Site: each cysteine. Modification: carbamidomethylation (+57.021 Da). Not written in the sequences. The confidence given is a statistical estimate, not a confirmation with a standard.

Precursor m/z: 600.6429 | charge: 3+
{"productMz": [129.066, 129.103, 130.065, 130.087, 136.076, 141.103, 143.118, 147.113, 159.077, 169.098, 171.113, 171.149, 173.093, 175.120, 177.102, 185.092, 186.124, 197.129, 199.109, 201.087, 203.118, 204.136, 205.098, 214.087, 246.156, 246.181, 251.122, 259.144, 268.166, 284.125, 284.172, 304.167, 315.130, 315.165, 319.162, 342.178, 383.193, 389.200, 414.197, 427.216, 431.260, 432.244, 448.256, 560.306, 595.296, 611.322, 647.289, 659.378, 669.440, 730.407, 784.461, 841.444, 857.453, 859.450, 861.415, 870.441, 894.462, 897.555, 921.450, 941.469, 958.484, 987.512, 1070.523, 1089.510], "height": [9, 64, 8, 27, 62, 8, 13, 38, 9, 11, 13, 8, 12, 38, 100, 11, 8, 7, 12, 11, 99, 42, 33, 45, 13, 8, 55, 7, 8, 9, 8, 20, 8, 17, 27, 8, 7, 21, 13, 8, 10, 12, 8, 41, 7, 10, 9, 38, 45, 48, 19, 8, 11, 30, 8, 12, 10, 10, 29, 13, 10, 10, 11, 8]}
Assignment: KTAFYTTGAEAVENAVK - confident
Modifications: none | Chemical formula: C80H126N20O27 | Calculated mass: 1798.9101 Da | Precursor mass error: -1.8 ppm | Intensity explained: 35% | Cleavages seen: 11 of 16 | Source protein: 4-aminobutyrate aminotransferase apoenzyme (Pden_2338, A1B4I5) | Residues: 101-117 | Precursor neutral mass: 1798.907 Da
Fragment assignments:
129.10 y(1)-18
130.09 y(1)-17
136.08 immonium Y
147.11 y(1)
246.18 y(2)
315.13 ENA internal
414.20 AVEN internal
427.22 b(8)-17^2
431.26 y(4)
448.26 b(4)
560.31 y(5)
595.30 y(12)^2
611.32 b(5)
659.38 y(6)
730.41 y(7)
841.44 y(8)-18
859.45 y(8)
870.44 b(8)
941.47 b(9)
987.51 y(10)
1070.52 b(10)

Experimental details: Sample organism: Paracoccus denitrificans PD1222. Conditions of this sample: strain: PD1222; material: cells; time: mid-exponential phase; extract: SDS lysate, tryptic peptides (SP3). The proteins were cleaved with trypsin. Data acquired on Q Exactive.